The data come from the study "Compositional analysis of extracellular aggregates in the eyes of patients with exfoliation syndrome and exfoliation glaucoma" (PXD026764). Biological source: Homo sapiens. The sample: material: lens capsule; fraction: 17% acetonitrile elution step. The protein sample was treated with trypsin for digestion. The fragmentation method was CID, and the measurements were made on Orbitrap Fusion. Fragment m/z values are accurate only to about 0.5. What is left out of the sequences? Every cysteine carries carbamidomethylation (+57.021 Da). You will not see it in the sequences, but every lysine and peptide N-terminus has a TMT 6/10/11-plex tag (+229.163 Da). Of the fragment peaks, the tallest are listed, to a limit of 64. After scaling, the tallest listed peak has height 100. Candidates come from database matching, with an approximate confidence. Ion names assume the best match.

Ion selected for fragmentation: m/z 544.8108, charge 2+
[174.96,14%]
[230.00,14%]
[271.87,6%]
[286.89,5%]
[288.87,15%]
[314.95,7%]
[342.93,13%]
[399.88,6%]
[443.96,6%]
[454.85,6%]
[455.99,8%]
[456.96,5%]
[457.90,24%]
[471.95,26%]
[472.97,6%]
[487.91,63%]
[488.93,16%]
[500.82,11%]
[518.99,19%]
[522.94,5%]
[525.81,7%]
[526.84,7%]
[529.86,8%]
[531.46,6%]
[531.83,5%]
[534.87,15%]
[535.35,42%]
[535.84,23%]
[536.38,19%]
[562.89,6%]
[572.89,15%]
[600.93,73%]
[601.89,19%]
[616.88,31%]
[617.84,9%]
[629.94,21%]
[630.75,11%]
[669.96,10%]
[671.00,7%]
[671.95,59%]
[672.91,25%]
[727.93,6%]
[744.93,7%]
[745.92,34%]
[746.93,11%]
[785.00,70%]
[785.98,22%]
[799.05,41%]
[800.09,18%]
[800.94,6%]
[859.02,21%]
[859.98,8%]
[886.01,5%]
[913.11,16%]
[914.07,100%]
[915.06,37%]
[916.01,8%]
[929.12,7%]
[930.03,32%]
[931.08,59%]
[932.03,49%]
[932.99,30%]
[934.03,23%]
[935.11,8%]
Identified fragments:
487.91: y(4)
616.88: y(5)
745.92: y(6)
342.93: b(1)
471.95: b(2)
600.93: b(3)
671.95: b(4)
785.00: b(5)
914.07: b(6)
399.88: y(3)-17
727.93: y(6)-18
454.85: b(2)-17
314.95: a(1)
443.96: a(2)
572.89: a(3)
535.35: p-18^2+
472.97: b(2) iso1
488.93: y(4) iso1
601.89: b(3) iso1
617.84: y(5) iso1
672.91: b(4) iso1
746.93: y(6) iso1
785.98: b(5) iso1
915.06: b(6) iso1
Ranking: {"LEEALQ[Deamidated]R": "very high, 98%"}
Mods: deamidation on Q6
Chemical formula: C44[13C]4H82N11[15N]O16
Calculated mass: 1087.6076 Da
Intensity explained: 54%
Backbone bonds with an ion: 6 of 6
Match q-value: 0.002
Measured neutral mass: 1087.607 Da
Order not fixed by the main ion series: none